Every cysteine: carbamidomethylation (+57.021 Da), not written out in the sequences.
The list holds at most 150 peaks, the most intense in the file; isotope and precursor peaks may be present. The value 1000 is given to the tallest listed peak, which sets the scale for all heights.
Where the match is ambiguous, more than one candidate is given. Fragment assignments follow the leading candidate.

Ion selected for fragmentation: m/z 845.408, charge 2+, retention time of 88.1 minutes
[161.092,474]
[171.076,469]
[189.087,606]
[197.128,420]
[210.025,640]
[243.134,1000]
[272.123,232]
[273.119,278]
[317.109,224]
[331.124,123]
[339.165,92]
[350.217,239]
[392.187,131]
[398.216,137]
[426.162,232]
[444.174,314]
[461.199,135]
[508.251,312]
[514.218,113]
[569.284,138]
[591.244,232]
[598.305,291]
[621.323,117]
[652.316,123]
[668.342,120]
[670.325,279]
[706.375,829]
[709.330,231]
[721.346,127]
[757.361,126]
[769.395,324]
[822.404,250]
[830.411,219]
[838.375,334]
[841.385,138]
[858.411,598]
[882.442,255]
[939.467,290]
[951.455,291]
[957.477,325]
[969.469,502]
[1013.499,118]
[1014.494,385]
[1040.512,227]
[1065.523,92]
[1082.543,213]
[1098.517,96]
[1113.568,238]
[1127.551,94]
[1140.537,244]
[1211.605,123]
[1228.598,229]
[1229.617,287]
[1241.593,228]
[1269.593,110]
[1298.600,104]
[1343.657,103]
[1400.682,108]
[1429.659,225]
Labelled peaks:
y9	969.469
y10 +L	1082.543
y11 +F	1229.617
y12 +N	1343.657
y13 +G	1400.682
b2 +TS	189.087
b5 +TGN	461.199
b7 +FL	721.346
b8 +H	858.411
b9 +V	957.477
b10 +G	1014.494
b11 +V	1113.568
b12 +D	1228.598
b14 +SN	1429.659
y2-H2O	243.134
y9-H2O	951.455
y10-NH3	1065.523
y11-H2O	1211.605
b2-H2O	171.076
b3-H2O	272.123
b5-NH3	444.174
b6-NH3	591.244
b8-NH3	841.385
b9-H2O	939.467
b13-NH3	1298.600
a2	161.092
a8	830.411
int TGN	273.119
int DSN	317.109
int SNE	331.124
int LHV	350.217
int FLH	398.216
Proposed sequence: TSTGNFLHVGVDSNEL 99%
Modified residues: none; Chemical formula: C72H112N20O27; Explained intensity: 58%; Bonds covered: 12 of 15; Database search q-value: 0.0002; Specificity: one end was not made by the enzyme

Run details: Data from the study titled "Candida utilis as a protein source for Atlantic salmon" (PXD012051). Origin (species): Salmo salar. Conditions of this sample: material: blood plasma. Peptides were produced with trypsin as the protease. Run on Q Exactive.